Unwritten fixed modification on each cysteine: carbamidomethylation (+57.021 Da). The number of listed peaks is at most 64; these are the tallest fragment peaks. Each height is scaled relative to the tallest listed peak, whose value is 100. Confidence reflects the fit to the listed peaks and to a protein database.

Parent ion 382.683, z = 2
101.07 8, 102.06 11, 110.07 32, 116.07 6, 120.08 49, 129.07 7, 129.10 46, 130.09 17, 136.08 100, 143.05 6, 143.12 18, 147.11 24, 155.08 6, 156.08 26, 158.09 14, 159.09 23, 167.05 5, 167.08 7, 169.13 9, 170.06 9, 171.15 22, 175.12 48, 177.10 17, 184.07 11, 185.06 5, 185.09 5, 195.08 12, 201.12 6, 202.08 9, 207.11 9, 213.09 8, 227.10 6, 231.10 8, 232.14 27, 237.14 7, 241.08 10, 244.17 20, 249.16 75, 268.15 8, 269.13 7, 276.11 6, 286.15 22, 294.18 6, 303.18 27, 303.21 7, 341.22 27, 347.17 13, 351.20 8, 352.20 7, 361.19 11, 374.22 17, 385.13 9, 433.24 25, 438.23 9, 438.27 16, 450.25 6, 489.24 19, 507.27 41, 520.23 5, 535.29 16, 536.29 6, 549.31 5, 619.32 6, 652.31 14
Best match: NDPSGFK - 0.80
Observed mass: 763.351 Da
Fragment assignments: {"120.08": "imm(F)", "129.10": "y1-H2O", "130.09": "y1-NH3", "147.11": "y1", "202.08": "a2", "268.15": "y5^2", "294.18": "y2", "351.20": "y3", "535.29": "y5"}

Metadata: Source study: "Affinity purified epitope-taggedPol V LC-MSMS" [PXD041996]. The sample under study is from Arabidopsis thaliana. Sample conditions: strain: T87 cell line; material: cultured cells; genotype: stably expressing 3xFLAG-10xHis-NRPE1 and GFP; extract: anti-FLAG affinity purified Pol V complex; medium: JPL3 medium. The sample was digested using trypsin. The peptide ions were fragmented by HCD; the mass spectrometer was Q Exactive.